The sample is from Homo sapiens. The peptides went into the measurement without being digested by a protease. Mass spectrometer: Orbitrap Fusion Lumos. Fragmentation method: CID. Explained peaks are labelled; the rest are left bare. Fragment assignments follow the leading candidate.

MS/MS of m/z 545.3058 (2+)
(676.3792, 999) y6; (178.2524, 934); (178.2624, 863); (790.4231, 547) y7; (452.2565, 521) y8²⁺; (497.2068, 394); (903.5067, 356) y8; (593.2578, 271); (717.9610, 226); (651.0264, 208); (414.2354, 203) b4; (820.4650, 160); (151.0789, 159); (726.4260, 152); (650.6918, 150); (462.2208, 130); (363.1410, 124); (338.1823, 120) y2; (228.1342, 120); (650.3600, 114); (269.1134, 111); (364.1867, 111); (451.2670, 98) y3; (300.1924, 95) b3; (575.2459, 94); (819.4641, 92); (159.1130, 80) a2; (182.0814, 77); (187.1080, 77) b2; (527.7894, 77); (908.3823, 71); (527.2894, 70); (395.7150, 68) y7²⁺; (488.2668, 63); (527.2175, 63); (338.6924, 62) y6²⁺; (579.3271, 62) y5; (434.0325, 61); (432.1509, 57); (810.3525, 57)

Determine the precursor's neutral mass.
(m/z − 1.00728) × 2 = 1088.597 Da.

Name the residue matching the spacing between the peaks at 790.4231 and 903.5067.
Gap 113.0836: leucine or isoleucine (L/I), residue mass 113.0841.

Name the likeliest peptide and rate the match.
SVINPGAIYR
Estimated confidence: very strong, 99%

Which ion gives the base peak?
What appears at m/z 676.3792 is y6, namely the last 6 residues (PGAIYR), charge 1+.